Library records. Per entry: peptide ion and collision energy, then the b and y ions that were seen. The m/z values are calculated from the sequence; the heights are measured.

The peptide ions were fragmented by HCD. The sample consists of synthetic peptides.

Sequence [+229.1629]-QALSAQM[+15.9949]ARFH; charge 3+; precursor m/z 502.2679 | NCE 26
MZ=429.266; rel=100; ann=b2
MZ=156.077; rel=99; ann=y1
MZ=629.382; rel=91; ann=b4
MZ=542.350; rel=79; ann=b3
MZ=530.283; rel=67; ann=y4
MZ=677.319; rel=54; ann=y5
MZ=700.419; rel=45; ann=b5
MZ=675.364; rel=40; ann=b10^2+
MZ=601.829; rel=31; ann=b9^2+
MZ=438.711; rel=26; ann=y7^2+
MZ=403.192; rel=24; ann=y6^2+
MZ=358.229; rel=21; ann=b1
MZ=805.377; rel=21; ann=y6
MZ=459.246; rel=19; ann=y3
MZ=339.163; rel=16; ann=y5^2+
MZ=303.145; rel=15; ann=y2
MZ=828.478; rel=15; ann=b6
MZ=482.227; rel=14; ann=y8^2+
MZ=876.414; rel=6; ann=y7
MZ=963.447; rel=6; ann=y8
MZ=265.645; rel=4; ann=y4^2+
MZ=120.081; rel=2; ann=imm F
MZ=574.287; rel=2; ann=y10^2+

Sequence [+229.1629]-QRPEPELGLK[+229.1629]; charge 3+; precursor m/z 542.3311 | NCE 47
MZ=376.276; rel=100; ann=y1
MZ=546.381; rel=86; ann=y3
MZ=370.716; rel=57; ann=b4^2+
MZ=358.229; rel=51; ann=b1
MZ=483.764; rel=44; ann=b6^2+
MZ=659.465; rel=34; ann=y4
MZ=489.360; rel=26; ann=y2
MZ=257.669; rel=24; ann=b2^2+
MZ=568.817; rel=20; ann=b8^2+
MZ=330.236; rel=18; ann=y4^2+
MZ=885.561; rel=18; ann=y6
MZ=514.330; rel=15; ann=b2
MZ=419.243; rel=13; ann=b5^2+
MZ=966.521; rel=13; ann=b6
MZ=740.425; rel=10; ann=b4
MZ=306.195; rel=8; ann=b3^2+
MZ=540.306; rel=8; ann=b7^2+
MZ=611.383; rel=8; ann=b3
MZ=788.508; rel=7; ann=y5
MZ=1136.626; rel=6; ann=b8
MZ=634.382; rel=5; ann=y9^2+
MZ=1111.656; rel=5; ann=y8
MZ=443.284; rel=4; ann=y6^2+
MZ=625.359; rel=3; ann=b9^2+
MZ=837.478; rel=1; ann=b5
MZ=1079.605; rel=1; ann=b7

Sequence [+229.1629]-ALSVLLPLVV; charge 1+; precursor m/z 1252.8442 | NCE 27
MZ=826.560; rel=100; ann=b6
MZ=713.476; rel=41; ann=b5
MZ=600.392; rel=13; ann=b4
MZ=1135.765; rel=13; ann=b9
MZ=1036.697; rel=8; ann=b8
MZ=427.292; rel=4; ann=y4
MZ=501.323; rel=4; ann=b3
MZ=414.291; rel=3; ann=b2
MZ=923.613; rel=2; ann=b7
MZ=301.207; rel=1; ann=b1

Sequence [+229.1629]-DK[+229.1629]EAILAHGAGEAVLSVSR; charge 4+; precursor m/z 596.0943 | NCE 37
MZ=564.855; rel=100; ann=b6^2+
MZ=508.313; rel=99; ann=b5^2+
MZ=600.374; rel=99; ann=b7^2+
MZ=451.771; rel=63; ann=b4^2+
MZ=1045.564; rel=28; ann=y11
MZ=465.278; rel=27; ann=b9^3+
MZ=561.336; rel=27; ann=y5
MZ=917.505; rel=23; ann=y9
MZ=731.441; rel=21; ann=y7
MZ=416.252; rel=20; ann=b3^2+
MZ=448.251; rel=20; ann=y4
MZ=175.119; rel=15; ann=y1
MZ=550.979; rel=15; ann=b12^3+
MZ=660.404; rel=15; ann=y6
MZ=507.965; rel=13; ann=b11^3+
MZ=446.271; rel=12; ann=b8^3+
MZ=988.542; rel=12; ann=y10
MZ=488.957; rel=9; ann=b10^3+
MZ=574.658; rel=9; ann=b13^3+
MZ=860.484; rel=8; ann=y8
MZ=345.197; rel=6; ann=b1
MZ=902.535; rel=6; ann=b4
MZ=1015.619; rel=6; ann=b5
MZ=861.483; rel=5; ann=b13^2+
MZ=262.151; rel=4; ann=y2
MZ=361.219; rel=4; ann=y3
MZ=697.414; rel=4; ann=b9^2+
MZ=1128.703; rel=4; ann=b6
MZ=1199.740; rel=4; ann=b7
MZ=591.815; rel=3; ann=y12^2+
MZ=668.903; rel=3; ann=b8^2+
MZ=831.498; rel=3; ann=b3
MZ=351.731; rel=2; ann=b2^2+
MZ=761.443; rel=2; ann=b11^2+
MZ=825.964; rel=2; ann=b12^2+
MZ=1182.623; rel=2; ann=y12
MZ=732.932; rel=1; ann=b10^2+

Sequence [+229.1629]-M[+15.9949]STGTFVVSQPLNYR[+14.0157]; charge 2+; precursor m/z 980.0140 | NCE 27
MZ=676.378; rel=100; ann=y5
MZ=891.468; rel=86; ann=y7
MZ=990.537; rel=83; ann=y8
MZ=969.491; rel=76; ann=b7
MZ=377.206; rel=66; ann=b1
MZ=1068.560; rel=61; ann=b8
MZ=1283.650; rel=55; ann=b10
MZ=189.135; rel=47; ann=y1
MZ=870.423; rel=44; ann=b6
MZ=1089.605; rel=44; ann=y9
MZ=1236.674; rel=41; ann=y10
MZ=1394.743; rel=41; ann=y12
MZ=723.354; rel=40; ann=b5
MZ=1582.822; rel=36; ann=y14
MZ=565.285; rel=32; ann=b3
MZ=1495.790; rel=27; ann=y13
MZ=804.436; rel=25; ann=y6
MZ=464.238; rel=24; ann=b2
MZ=1155.592; rel=22; ann=b9
MZ=352.198; rel=18; ann=y2
MZ=1337.721; rel=16; ann=y11
MZ=466.241; rel=14; ann=y3
MZ=1493.787; rel=13; ann=b12
MZ=622.307; rel=11; ann=b4

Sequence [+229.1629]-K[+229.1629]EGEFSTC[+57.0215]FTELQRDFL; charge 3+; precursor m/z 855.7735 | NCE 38
MZ=451.771; rel=100; ann=b4^2+
MZ=568.821; rel=55; ann=b6^2+
MZ=525.305; rel=50; ann=b5^2+
MZ=699.360; rel=47; ann=b8^2+
MZ=1021.531; rel=40; ann=y8
MZ=791.441; rel=38; ann=y6
MZ=619.345; rel=33; ann=b7^2+
MZ=1168.600; rel=31; ann=y9
MZ=358.739; rel=26; ann=b2^2+
MZ=772.895; rel=26; ann=b9^2+
MZ=823.418; rel=25; ann=b10^2+
MZ=887.940; rel=25; ann=b11^2+
MZ=678.357; rel=24; ann=y5
MZ=920.484; rel=22; ann=y7
MZ=902.535; rel=18; ann=b4
MZ=1328.630; rel=17; ann=y10
MZ=387.250; rel=14; ann=b3^2+
MZ=550.298; rel=14; ann=y4
MZ=587.428; rel=13; ann=b1
MZ=294.218; rel=11; ann=b1^2+
MZ=1429.678; rel=9; ann=y11
MZ=1049.603; rel=8; ann=b5
MZ=1516.710; rel=7; ann=y12
MZ=279.170; rel=5; ann=y2
MZ=716.471; rel=5; ann=b2
MZ=944.482; rel=5; ann=b12^2+
MZ=1136.635; rel=5; ann=b6
MZ=1237.683; rel=4; ann=b7
MZ=132.102; rel=3; ann=y1
MZ=1663.778; rel=3; ann=y13
MZ=1008.511; rel=2; ann=b13^2+

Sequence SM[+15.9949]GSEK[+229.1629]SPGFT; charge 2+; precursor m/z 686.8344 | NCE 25
MZ=627.305; rel=100; ann=b10^2+
MZ=421.208; rel=76; ann=y4
MZ=952.461; rel=49; ann=b7
MZ=497.774; rel=42; ann=y7^2+
MZ=508.240; rel=19; ann=y5
MZ=1138.594; rel=17; ann=y9
MZ=569.801; rel=16; ann=y9^2+
MZ=865.429; rel=16; ann=b6
MZ=235.075; rel=15; ann=b2
MZ=553.771; rel=15; ann=b9^2+
MZ=994.541; rel=10; ann=y7
MZ=267.134; rel=6; ann=y2
MZ=292.096; rel=5; ann=b3
MZ=476.734; rel=4; ann=b7^2+
MZ=525.260; rel=4; ann=b8^2+
MZ=1081.573; rel=3; ann=y8
MZ=1106.535; rel=3; ann=b9